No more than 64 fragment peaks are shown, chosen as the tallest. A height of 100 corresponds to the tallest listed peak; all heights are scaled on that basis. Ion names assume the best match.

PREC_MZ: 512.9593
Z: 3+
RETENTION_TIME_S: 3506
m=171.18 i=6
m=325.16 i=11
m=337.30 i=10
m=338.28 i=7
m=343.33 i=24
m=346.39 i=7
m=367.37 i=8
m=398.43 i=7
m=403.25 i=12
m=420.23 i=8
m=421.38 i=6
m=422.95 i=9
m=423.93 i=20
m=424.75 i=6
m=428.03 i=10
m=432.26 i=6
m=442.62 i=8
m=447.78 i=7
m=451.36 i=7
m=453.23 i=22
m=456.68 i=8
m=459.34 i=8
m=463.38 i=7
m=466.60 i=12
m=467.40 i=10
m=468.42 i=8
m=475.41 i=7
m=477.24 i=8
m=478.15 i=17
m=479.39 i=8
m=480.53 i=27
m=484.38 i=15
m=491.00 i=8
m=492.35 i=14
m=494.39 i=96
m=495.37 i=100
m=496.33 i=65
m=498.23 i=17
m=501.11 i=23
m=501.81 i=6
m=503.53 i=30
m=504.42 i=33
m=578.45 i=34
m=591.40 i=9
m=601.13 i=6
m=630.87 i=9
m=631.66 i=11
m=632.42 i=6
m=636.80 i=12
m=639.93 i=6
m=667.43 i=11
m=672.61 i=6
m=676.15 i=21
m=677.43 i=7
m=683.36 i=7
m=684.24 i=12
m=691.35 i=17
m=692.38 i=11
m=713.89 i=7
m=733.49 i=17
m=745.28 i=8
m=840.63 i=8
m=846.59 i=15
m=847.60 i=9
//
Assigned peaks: [(578.45, "y6"), (691.35, "y7 +I"), (459.34, "y9^2 +LL"), (630.87, "y13^2"), (492.35, "b4"), (733.49, "b7 +AGL"), (367.37, "b7^2"), (846.59, "b8 +L"), (423.93, "b8^2"), (480.53, "b9^2 +I"), (337.30, "y7-H2O^2"), (847.60, "b8+i")]
Possible sequences:
#1 YISQAGLLIASTATK: 90%
Modifications: none
Chemical formula: C69H117N17O22
Precursor mass error: +0.1 ppm
Backbone bonds with an ion: 6 of 14

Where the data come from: Sample species: Clostridioides difficile 050-P50-2011. Conditions of this sample: material: cells (cytoplasmic proteome); genotype: wild type; treatment: high iron; dose: 15 µM iron; time: exponential growth phase; medium: Clostridium difficile minimal medium (CDMM). The protease used was trypsin. Mass spectrometer: LTQ Orbitrap Elite. Fragmentation method: CID. Low-resolution MS/MS; allow 0.5 m/z on fragment masses.